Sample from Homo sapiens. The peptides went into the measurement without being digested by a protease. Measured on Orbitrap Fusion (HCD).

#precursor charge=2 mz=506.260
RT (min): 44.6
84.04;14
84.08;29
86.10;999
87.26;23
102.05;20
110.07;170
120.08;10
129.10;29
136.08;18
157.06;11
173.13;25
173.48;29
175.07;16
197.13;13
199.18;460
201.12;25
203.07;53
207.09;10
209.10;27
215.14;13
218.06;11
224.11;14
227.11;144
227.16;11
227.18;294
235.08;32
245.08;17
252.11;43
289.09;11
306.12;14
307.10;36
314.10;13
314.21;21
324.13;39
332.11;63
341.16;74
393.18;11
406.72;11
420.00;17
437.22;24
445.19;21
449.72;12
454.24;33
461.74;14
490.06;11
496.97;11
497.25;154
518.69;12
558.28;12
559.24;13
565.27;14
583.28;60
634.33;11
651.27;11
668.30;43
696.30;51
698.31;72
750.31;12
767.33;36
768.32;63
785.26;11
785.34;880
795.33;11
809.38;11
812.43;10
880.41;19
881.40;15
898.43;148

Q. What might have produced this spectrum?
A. ILSDELNHA, probability 99%

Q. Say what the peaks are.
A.
m/z 84.04: immonium E-18
m/z 86.10: immonium L/I
m/z 102.05: immonium E
m/z 110.07: immonium H
m/z 173.13: int LS-28
m/z 175.07: int SD-28
m/z 199.18: a2
m/z 201.12: int LS
m/z 203.07: int SD
m/z 209.10: y2-18
m/z 224.11: int NH-28
m/z 227.11: y2
m/z 227.18: b2
m/z 245.08: int DE
m/z 252.11: int NH
m/z 314.10: int SDE-18
m/z 314.21: b3
m/z 324.13: y3-17
m/z 332.11: int SDE
m/z 341.16: y3
m/z 393.18: y7^2+
m/z 437.22: y4-17
m/z 445.19: int LSDE
m/z 449.72: y8^2+
m/z 454.24: y4
m/z 461.74: b8^2+
m/z 497.25: precursor-18^2+
m/z 558.28: b5
m/z 565.27: y5-18
m/z 583.28: y5
m/z 698.31: y6
m/z 767.33: y7-18
m/z 768.32: y7-17
m/z 785.34: y7
m/z 880.41: y8-18
m/z 881.40: y8-17
m/z 898.43: y8

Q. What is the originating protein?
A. Serine palmitoyltransferase 2 (SPTLC2, O15270), residues 256 to 264.